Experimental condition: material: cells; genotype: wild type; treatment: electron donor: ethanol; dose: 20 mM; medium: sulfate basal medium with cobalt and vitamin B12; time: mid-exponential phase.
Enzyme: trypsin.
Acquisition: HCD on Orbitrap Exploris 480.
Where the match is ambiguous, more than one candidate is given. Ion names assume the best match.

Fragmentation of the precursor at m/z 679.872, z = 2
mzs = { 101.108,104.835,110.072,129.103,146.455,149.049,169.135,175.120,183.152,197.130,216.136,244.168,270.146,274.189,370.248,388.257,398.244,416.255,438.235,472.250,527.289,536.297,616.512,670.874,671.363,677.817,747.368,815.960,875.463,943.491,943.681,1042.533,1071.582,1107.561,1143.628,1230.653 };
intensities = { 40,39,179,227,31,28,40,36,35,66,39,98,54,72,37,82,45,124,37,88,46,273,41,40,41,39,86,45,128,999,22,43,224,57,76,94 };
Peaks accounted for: y1 +R 175.120 | y2 +V 274.189 | y7 747.368 | y9 +PV 943.491 | y9 2+ 472.250 | y12 +STV 1230.653 | b2 +KS 216.136 | b4 +TV 416.255 | b4-H2O 398.244 | a1 101.108 | a4 388.257 | p-H2O 2+ 670.874 | p-NH3 2+ 671.363 | internal-VP-CO 169.135 | internal-VP 197.130
Interpretation: KSTVPVGTADEVR
Confidence in the match: firm, 99%
PTMs: none
Matched intensity: 52%
Cleavages seen: 6 of 12
Source protein: UDP-glucose 6-dehydrogenase (C3Y92_12650, A0A4P6I2H5)
Location: 119-131
Precursor neutral mass: 1357.729 Da
Peptide ends: one end was not made by the enzyme
Residues the ladder does not order: T3-V4, P5-V6, G7-E11